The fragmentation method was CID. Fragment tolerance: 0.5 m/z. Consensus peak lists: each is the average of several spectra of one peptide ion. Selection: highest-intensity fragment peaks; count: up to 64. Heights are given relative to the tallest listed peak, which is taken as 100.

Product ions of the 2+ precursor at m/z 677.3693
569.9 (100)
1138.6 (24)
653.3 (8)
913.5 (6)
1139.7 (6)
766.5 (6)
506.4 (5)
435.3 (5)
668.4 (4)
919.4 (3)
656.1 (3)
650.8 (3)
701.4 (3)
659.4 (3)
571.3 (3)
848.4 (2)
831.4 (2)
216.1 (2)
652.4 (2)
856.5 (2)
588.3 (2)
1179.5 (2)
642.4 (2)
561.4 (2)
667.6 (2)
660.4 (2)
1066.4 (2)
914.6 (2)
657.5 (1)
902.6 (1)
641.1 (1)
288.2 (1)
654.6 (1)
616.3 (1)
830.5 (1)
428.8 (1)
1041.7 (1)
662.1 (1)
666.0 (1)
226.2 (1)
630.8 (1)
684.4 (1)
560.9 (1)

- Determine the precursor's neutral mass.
  In daltons, 1352.724, from (m/z − 1.00728) × 2.

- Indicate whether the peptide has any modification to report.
  Negative.

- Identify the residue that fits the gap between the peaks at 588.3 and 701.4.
  The observed gap, 113.1, agrees with the residue mass of leucine or isoleucine (L/I), 113.1.

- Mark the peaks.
  y(2) (288.2), y(3) (435.3), y(4) (506.4), y(5) (653.3), y(6) (766.5), y(7) (913.5), y(9) (1138.6), y(9)++ (569.9), b(5) (588.3), b(6) (701.4), b(7) (848.4), b(8) (919.4), b(5)-NH3 (571.3), b(7)-NH3 (831.4), precursor-H2O++ (668.4), y(7) isotope (914.6), y(9) isotope (1139.7)

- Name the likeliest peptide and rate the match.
  TNPQFLFAFLR (0.99)

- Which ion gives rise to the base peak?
  The peak at m/z 569.9 comes from y(9)++, that is, the last 9 residues (PQFLFAFLR), charge 2+.

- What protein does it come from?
  General negative regulator of transcription subunit 1 (not1, P87112), residues 494 to 504.

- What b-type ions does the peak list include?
  b5, b6, b7 and b8.

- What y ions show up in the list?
  y2, y3, y4, y5, y6, y7 and y9.